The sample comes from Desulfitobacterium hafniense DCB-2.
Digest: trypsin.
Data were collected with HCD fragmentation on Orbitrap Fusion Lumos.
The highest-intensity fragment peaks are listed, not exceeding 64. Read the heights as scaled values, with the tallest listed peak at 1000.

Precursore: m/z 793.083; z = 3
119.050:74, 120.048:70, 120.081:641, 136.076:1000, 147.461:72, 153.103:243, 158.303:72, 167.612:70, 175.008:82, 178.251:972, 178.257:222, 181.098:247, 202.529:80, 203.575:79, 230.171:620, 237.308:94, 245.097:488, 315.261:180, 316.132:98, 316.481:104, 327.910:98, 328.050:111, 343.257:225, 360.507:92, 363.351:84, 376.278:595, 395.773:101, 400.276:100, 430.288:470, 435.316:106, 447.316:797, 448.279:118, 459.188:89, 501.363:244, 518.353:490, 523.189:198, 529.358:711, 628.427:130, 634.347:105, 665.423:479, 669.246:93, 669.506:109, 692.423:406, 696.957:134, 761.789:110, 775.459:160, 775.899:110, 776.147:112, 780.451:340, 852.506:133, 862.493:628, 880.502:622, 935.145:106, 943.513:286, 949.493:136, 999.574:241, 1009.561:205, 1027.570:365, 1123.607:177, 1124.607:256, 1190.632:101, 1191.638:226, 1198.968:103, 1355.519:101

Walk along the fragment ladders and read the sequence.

Neutral precursor mass: 2376.227 Da, from m/z 793.083 at charge 3+.

y ions: C-terminus first, starting mass water plus a proton (19.018):
y1 376.278: +357.260 = K(+229.16)
y2 447.316: +71.038 = A
y3 518.353: +71.037 = A
y4 665.423: +147.070 = F
y5 780.451: +115.028 = D
y6 943.513: +163.062 = Y
Delta mass, final y ion to intact peptide (MH+): 1433.72 = an open gap

The b series goes from the N-terminus, and its starting value is a proton (1.007):
b1 343.257: +342.250 = L/I with the terminal +229.16
b2 430.288: +87.031 = S
b3 529.358: +99.070 = V
b4 692.423: +163.065 = Y
b6 880.502: +188.079 = a gap, perhaps G + M, or S + T
b7 1027.570: +147.068 = F
b8 1190.632: +163.062 = Y

Between the cleavages of b 1190.632 and y 943.513, by the precursor mass: 244.10 = a gap, perhaps M(+15.99) + P

Sequence with mass gaps: [TMT6plex]-LSVY[gap 188.079]FY[gap 244.10]YDFAAK[TMT6plex]. Each L may be isoleucine.

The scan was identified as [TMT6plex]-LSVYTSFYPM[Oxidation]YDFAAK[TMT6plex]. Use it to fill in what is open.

TS accounts for the 188.079 gap (calc. 188.080).
PM[Oxidation] accounts for the 244.10 gap (calc. 244.088).
Its calculated mass is 2376.212 Da, and the precursor gives 2376.227.

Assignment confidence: 99%
Fragment matches:
- Imm-Y, 136.076
- y2, 447.316
- b3, 529.358
- Imm-F, 120.081
- b6-H2O, 862.493
- b6, 880.502
- cleaved tag, 230.171
- y1, 376.278
- y3, 518.353
- int. PM[Oxidation], 245.097
- y4, 665.423
- b2, 430.288
- b4, 692.423
- b7, 1027.570
- y5, 780.451
- y6, 943.513
- a3, 501.363
- a7, 999.574
- b1, 343.257
- b7-H2O, 1009.561
- int. PM[Oxidation]YD, 523.189
- a1, 315.261
- y8-CH4SO, 1123.607
- b5-H2O, 775.459
- a6, 852.506
- b8, 1190.632